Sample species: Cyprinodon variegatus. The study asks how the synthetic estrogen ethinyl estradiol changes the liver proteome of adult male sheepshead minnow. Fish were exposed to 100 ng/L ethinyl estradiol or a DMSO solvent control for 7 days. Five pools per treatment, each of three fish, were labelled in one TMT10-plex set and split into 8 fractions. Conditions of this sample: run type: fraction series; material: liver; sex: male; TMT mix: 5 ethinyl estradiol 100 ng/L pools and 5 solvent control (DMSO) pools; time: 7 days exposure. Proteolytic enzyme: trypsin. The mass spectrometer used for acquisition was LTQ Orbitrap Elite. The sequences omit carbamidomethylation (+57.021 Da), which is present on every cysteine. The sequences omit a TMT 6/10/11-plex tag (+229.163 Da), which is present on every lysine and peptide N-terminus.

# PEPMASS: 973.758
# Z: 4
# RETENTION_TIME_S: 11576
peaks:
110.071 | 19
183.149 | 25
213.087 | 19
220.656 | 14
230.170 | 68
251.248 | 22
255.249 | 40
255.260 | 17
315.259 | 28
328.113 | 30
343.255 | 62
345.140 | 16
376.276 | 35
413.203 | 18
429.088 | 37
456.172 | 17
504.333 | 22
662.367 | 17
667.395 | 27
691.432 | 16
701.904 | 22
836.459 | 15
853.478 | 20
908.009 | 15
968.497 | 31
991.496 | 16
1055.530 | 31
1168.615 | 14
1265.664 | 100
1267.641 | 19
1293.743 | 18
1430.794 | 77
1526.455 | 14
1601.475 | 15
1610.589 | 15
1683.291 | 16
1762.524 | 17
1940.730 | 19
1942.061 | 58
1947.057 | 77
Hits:
  LPPPGLNFIDHIVGNQPDDQMVPISDWYQK, probability 0.90
Backbone bonds with an ion: 13 of 29; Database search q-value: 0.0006
Explained peaks: 110.071 -> imm H, 213.087 -> int PD, 230.170 -> cleaved tag, 315.259 -> a1, 328.113 -> int PDD, 343.255 -> b1, 376.276 -> y1, 413.203 -> int PISD, 456.172 -> int QPDD, 504.333 -> y2, 667.395 -> y3, 691.432 -> b5, 836.459 -> y4-NH3, 853.478 -> y4, 968.497 -> y5, 1055.530 -> y6, 1168.615 -> y7, 1265.664 -> y8, 1293.743 -> b10, 1430.794 -> b11, 1942.061 -> b16